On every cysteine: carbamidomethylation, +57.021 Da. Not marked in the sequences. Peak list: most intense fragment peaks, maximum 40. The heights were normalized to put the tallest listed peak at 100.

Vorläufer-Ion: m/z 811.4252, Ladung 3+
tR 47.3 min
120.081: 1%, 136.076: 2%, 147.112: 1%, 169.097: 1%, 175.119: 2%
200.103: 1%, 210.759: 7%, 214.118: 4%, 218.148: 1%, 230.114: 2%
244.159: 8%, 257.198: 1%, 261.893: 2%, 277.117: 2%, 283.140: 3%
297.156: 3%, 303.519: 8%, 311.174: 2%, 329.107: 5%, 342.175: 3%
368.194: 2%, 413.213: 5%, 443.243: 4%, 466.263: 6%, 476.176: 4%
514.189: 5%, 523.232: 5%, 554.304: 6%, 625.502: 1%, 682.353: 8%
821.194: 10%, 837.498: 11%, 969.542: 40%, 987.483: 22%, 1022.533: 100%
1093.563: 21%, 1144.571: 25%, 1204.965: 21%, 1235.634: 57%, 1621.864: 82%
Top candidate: AAAAGAAATAAAAASVAAAPTAAEVAHAR
How sure: 90%
Mods: none
Monoisotopic mass: 2431.2568 Da
Mass error: -1.2 ppm
Matched intensity: 42%
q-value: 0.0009
Ions assigned:
ion	m/z
y1	175.119
y6	682.353
y10	1022.533
y11	1093.563
y13	1235.634
b3	214.118
b5	342.175
b6	413.213
y7-H2O^2	368.194
internal AP	169.097
internal AAG	200.103
internal AAS	230.114

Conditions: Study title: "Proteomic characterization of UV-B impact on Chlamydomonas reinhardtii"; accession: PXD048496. The sample was obtained from Chlamydomonas reinhardtii. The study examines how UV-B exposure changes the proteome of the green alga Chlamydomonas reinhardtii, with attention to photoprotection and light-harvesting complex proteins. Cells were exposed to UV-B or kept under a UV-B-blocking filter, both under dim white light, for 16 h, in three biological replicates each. The peptides result from digestion with trypsin. What were the spectra measured on? Q Exactive HF.